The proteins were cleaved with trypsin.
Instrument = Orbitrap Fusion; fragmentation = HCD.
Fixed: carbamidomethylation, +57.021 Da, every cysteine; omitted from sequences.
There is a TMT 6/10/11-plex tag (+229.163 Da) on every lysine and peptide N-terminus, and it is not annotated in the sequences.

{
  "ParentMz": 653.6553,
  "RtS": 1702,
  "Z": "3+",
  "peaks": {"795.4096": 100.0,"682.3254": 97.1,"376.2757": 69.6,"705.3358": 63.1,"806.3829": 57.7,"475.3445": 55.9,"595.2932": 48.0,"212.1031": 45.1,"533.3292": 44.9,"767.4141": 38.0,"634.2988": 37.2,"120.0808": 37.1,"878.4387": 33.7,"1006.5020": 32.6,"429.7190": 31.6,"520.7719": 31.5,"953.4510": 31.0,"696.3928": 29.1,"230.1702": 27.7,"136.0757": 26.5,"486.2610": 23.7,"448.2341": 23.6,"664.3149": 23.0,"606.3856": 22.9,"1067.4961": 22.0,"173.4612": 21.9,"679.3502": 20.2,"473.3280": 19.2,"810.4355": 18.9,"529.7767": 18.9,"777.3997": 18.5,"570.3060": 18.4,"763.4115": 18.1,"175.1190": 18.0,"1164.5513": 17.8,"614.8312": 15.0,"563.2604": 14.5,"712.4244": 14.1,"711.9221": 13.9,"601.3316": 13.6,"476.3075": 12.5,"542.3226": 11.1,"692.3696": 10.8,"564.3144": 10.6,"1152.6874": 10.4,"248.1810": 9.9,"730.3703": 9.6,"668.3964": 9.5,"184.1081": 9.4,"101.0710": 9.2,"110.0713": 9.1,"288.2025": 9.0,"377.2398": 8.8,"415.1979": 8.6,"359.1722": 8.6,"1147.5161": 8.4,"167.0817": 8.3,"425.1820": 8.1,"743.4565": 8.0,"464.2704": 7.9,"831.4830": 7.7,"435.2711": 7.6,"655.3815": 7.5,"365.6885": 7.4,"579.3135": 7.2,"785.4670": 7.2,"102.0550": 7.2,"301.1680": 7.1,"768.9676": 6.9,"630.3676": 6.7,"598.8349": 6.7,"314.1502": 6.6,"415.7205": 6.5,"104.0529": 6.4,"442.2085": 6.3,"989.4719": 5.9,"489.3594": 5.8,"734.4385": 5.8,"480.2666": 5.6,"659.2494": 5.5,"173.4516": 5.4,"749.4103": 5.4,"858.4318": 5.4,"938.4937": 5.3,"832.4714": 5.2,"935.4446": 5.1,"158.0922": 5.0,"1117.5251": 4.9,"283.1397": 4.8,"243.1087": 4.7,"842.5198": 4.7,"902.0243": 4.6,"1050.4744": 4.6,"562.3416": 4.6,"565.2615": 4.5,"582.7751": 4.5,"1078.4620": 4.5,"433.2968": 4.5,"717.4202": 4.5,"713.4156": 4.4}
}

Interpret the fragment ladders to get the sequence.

Precursor m/z = 653.6553, charge = 3+, neutral mass = 1957.944 Da.

With water plus a proton (19.018) as the starting point, the y ladder from the C-terminus reads:
y1 175.1190: +156.1012 = R
y2 288.2025: +113.0835 = L/I
y3 448.2341: +160.0316 = C(+57.02)
y4 563.2604: +115.0263 = D
y5 634.2988: +71.0384 = A
y6 705.3358: +71.0370 = A
y7 806.3829: +101.0471 = T
y8 953.4510: +147.0681 = F
y9 1067.4961: +114.0451 = N
y10 1164.5513: +97.0552 = P
Beyond the last y ion, up to the whole peptide (MH+): 794.40 = an unassigned stretch

b ions, from the N-terminus, starting at a proton (1.007):
b2 480.2666: +479.2593 = a gap that may be S + Y, after taking off the terminal +229.16 (this step gives no order)
b3 595.2932: +115.0266 = D
b4 682.3254: +87.0322 = S
b5 795.4096: +113.0842 = L/I
b7 1006.5020: +211.0924 = a gap that may be N + P (this step gives no order)

Reading, N- to C-terminus: <gap 479.2593>DSLPNFTAADCLR (unresolved stretches are given as masses). L stands for leucine or isoleucine, which have the same mass.

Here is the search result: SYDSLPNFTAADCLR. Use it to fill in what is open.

479.2593: (tmt)-SY, 479.258 by calculation
Whole peptide: calculated 1957.941 Da, measured 1957.944.

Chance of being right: 99%
Peaks accounted for:
120.08 immonium F
136.08 immonium Y
158.09 y1-NH3
175.12 y1
184.11 PN-CO internal
212.10 PN internal
230.17 tag ion
288.20 y2
359.17 PNF internal
448.23 y3
480.27 b2
563.26 y4
582.78 y10++
595.29 b3
634.30 y5
664.31 b4-H2O
682.33 b4
705.34 y6
767.41 a5
777.40 b5-H2O
795.41 b5
806.38 y7
935.44 y8-H2O
953.45 y8
989.47 b7-NH3
1006.50 b7
1050.47 y9-NH3
1067.50 y9
1147.52 y10-NH3
1164.55 y10